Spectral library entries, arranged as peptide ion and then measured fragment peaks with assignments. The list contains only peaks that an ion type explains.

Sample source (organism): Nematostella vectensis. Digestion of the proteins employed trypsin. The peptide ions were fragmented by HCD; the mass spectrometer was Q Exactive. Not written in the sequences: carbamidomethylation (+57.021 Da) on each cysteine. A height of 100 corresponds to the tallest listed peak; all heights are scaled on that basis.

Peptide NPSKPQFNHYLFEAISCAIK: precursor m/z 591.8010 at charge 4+
195.077 7 b2-17
201.123 7 IS internal
212.103 11 b2
216.134 7 SK internal
248.070 9 SC internal
260.197 10 y2
277.118 10 FE internal
319.107 28 SCA internal
331.233 11 y3
346.193 6 y6^2
432.191 9 AISC internal
491.266 14 y4
525.758 12 b9^2
578.296 100 y5
598.780 8 b10-17^2
624.291 9 PQFNH internal
655.323 6 b11-17^2
663.833 12 b11^2
691.384 34 y6
737.364 8 b12^2
762.415 30 y7
787.352 7 PQFNHY internal
793.376 6 b13-17^2
801.889 22 b13^2
837.409 11 b14^2
891.459 17 y8
1038.528 10 y9
ID confidence: secure, 99%

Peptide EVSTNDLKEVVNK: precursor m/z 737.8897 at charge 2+
129.102 100 y1-18
130.086 12 y1-17
147.113 30 y1
201.123 86 a2
229.118 10 b2
244.129 8 y2-17
261.155 65 y2
360.224 15 y3
580.322 16 y10^2
588.333 22 y5
623.833 33 y11^2
716.433 7 y6
728.883 48 precursor-18^2
944.543 13 y8
1016.487 8 b9
1246.661 16 y11
ID confidence: secure, 99%

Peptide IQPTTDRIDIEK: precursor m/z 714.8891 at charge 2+
129.102 39 y1-18
130.086 11 y1-17
147.113 24 y1
214.154 5 a2
225.123 27 b2-17
242.150 45 b2
258.145 6 y2-18
276.155 4 y2
389.238 10 y3
585.803 5 y10-17^2
594.316 92 y10^2
649.338 18 y11-18^2
773.452 5 y6
989.514 3 y8
1040.522 4 b9
1090.567 3 y9
1153.611 4 b10
1169.601 4 y10-18
1170.601 5 y10-17
1187.627 100 y10
ID confidence: secure, 99%

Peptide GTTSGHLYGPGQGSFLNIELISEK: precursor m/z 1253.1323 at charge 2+
258.144 13 y2-18
363.188 93 y3
476.272 44 y4
513.242 28 a6
523.225 7 b6-18
541.237 61 b6
589.355 39 y5
626.326 43 a7
636.308 24 b7-18
654.320 100 b7
718.400 39 y6
789.387 26 a8
799.371 21 b8-18
817.384 98 b8
829.383 7 b17-17^2
831.478 12 y7
837.898 7 b17^2
856.394 6 b9-18
874.402 53 b9
885.926 7 b18-17^2
894.437 20 b18^2
945.531 32 y8
949.954 6 b19-18^2
950.442 6 b19-17^2
958.962 14 b19^2
1006.988 6 b20-17^2
1015.500 14 b20^2
1051.541 13 y19^2
1058.592 8 y9
1156.534 27 b12
1213.564 7 b13
1244.133 47 precursor-18^2
1349.731 24 y12
1447.677 7 b15
1534.803 7 y14
1560.747 20 b16
1631.856 54 y15
1671.856 5 y16-17
1674.786 7 b17
1688.884 89 y16
1787.863 15 b18
1851.952 62 y17
1916.914 15 b19
1965.041 16 y18
2029.990 19 b20
2143.063 16 b21
2144.076 23 b21 13C
ID confidence: secure, 99%

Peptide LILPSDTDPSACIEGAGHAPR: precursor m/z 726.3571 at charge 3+
157.097 9 PS-28 internal
175.119 12 y1
185.092 13 PS internal
199.180 93 a2
211.145 5 LP internal
227.175 100 b2
240.639 5 y4^2
272.172 21 y2
274.120 5 CI internal
282.108 5 PSD-18 internal
300.118 12 PSD internal
333.176 10 y7^2
340.259 11 b3
343.208 13 y3
401.168 7 PSDT internal
516.193 54 PSDTD internal
537.290 14 y5
608.328 5 y6
613.276 46 y18^3
650.969 10 y19^3
651.307 16 y19^3 13C
661.816 69 y13^2
665.348 35 y7
719.334 7 y14^2
769.852 10 y15^2
794.389 38 y8
827.372 8 y16^2
870.882 15 y17^2
907.476 17 y9
910.411 7 y18-18^2
919.409 67 y18^2
975.948 13 y19^2
1067.503 15 y10
1138.549 7 y11
1322.629 54 y13
ID confidence: secure, 99%